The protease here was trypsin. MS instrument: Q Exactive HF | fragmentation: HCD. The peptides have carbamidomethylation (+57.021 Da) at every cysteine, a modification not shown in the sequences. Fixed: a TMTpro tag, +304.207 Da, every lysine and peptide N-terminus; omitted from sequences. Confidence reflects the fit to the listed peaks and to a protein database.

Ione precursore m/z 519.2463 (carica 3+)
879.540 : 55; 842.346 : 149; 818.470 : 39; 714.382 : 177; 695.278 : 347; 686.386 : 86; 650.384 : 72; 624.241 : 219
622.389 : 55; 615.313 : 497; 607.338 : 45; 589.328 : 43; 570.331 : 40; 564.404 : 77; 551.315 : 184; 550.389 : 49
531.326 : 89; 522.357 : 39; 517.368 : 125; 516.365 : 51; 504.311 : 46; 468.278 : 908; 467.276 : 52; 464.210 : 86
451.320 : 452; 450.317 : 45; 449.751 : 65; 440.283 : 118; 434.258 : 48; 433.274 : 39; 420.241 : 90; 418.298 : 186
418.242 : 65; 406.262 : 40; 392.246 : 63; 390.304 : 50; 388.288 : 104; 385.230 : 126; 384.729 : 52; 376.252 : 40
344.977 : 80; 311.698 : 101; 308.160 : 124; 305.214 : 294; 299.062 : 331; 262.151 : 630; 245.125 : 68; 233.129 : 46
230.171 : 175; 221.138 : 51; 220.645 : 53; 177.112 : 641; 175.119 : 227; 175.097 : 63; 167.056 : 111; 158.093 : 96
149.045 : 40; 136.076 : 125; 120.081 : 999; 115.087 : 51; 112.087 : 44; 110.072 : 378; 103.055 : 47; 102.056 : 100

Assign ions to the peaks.
175.119 y1 +R; 262.151 y2 +S; 464.210 y4 +SD; 624.241 y5 +C; 695.278 y6 +A; 842.346 y7 +F; 468.278 b1 +Y; 615.313 b2 +M(+15.99); 714.382 b3 +V; 158.093 y1-NH3; 245.125 y2-NH3; 551.315 b2-CH4SO; 650.384 b3-CH4SO; 440.283 a1; 686.386 a3; 112.087 imm. R-NH3; 120.081 imm. F; 136.076 imm. Y; 305.214 whole tag

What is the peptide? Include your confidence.
YM(+15.99)VFACSDSR 99%

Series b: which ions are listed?
b1, b2 and b3.

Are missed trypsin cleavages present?
It has none.

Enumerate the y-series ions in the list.
y1, y2, y4, y5, y6 and y7.